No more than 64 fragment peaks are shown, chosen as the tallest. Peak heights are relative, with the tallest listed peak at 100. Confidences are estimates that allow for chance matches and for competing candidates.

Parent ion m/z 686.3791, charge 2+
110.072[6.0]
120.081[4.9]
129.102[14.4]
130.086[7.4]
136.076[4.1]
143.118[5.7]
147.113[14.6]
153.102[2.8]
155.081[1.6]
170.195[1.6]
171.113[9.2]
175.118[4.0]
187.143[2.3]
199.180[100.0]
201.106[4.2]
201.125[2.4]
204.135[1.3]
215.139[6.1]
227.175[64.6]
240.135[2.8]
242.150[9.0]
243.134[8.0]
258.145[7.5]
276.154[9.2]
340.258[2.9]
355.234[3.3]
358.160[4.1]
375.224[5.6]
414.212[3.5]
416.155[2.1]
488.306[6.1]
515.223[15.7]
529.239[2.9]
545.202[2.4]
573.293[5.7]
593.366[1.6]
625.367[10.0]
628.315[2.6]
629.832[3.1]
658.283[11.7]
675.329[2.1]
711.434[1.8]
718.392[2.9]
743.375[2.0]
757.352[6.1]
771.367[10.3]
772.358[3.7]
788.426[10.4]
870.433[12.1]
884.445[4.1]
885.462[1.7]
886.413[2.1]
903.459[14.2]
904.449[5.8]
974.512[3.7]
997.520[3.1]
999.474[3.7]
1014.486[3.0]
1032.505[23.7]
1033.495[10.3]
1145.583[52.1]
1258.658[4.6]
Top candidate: ILLEDYHLVEK
Certainty: confident, 99%
Chemical formula: C64H102N14O19
Monoisotopic mass: 1370.7446 Da
Matched intensity: 73%
Backbone bonds with an ion: 10 of 10
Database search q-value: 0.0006
From protein: Catalase (LOC100826491, I1HA44)
Residues: 40-50
Measured neutral mass: 1370.744 Da
Specificity: one end was not made by the enzyme
Annotation:
110.072[6.0] <immonium H>
120.081[4.9] <unknown>
129.102[14.4] <y1-H2O>
130.086[7.4] <y1-NH3>
136.076[4.1] <immonium Y>
143.118[5.7] <unknown>
147.113[14.6] <y1>
153.102[2.8] <unknown>
155.081[1.6] <unknown>
170.195[1.6] <unknown>
171.113[9.2] <unknown>
175.118[4.0] <unknown>
187.143[2.3] <unknown>
199.180[100.0] <a2>
201.106[4.2] <unknown>
201.125[2.4] <unknown>
204.135[1.3] <unknown>
215.139[6.1] <int. LE-CO>
227.175[64.6] <b2>
240.135[2.8] <unknown>
242.150[9.0] <unknown>
243.134[8.0] <int. LE>
258.145[7.5] <y2-H2O>
276.154[9.2] <y2>
340.258[2.9] <b3>
355.234[3.3] <unknown>
358.160[4.1] <int. LED>
375.224[5.6] <y3>
414.212[3.5] <int. YHL>
416.155[2.1] <int. DYH>
488.306[6.1] <y4>
515.223[15.7] <unknown>
529.239[2.9] <int. DYHL>
545.202[2.4] <unknown>
573.293[5.7] <y9^2+>
593.366[1.6] <unknown>
625.367[10.0] <y5>
628.315[2.6] <unknown>
629.832[3.1] <y10^2+>
658.283[11.7] <unknown>
675.329[2.1] <unknown>
711.434[1.8] <unknown>
718.392[2.9] <unknown>
743.375[2.0] <unknown>
757.352[6.1] <unknown>
771.367[10.3] <unknown>
772.358[3.7] <unknown>
788.426[10.4] <y6>
870.433[12.1] <unknown>
884.445[4.1] <b7>
885.462[1.7] <y7-H2O>
886.413[2.1] <y7-NH3>
903.459[14.2] <y7>
904.449[5.8] <unknown>
974.512[3.7] <unknown>
997.520[3.1] <b8>
999.474[3.7] <unknown>
1014.486[3.0] <y8-H2O>
1032.505[23.7] <y8>
1033.495[10.3] <unknown>
1145.583[52.1] <y9>
1258.658[4.6] <y10>

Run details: The analysed material came from Brachypodium distachyon. The study looks for proteins that interact with the Brachypodium distachyon Regulator of Stress and Flowering protein (BdRFS) in healthy leaf tissue. An N-terminally His-SUMO-tagged BdRFS, truncated by its first 45 residues to make it soluble, was used as bait for co-immunoprecipitation, and the eluted proteins were identified by LC-MS/MS. Recorded for this sample: material: leaf; health: healthy; extract: co-immunoprecipitation eluate, in-gel trypsin digest. Protease: trypsin. MS/MS acquired on Q Exactive HF. Peaks come from MaxQuant's processed lists, in which most multiply charged fragments are given as 1+.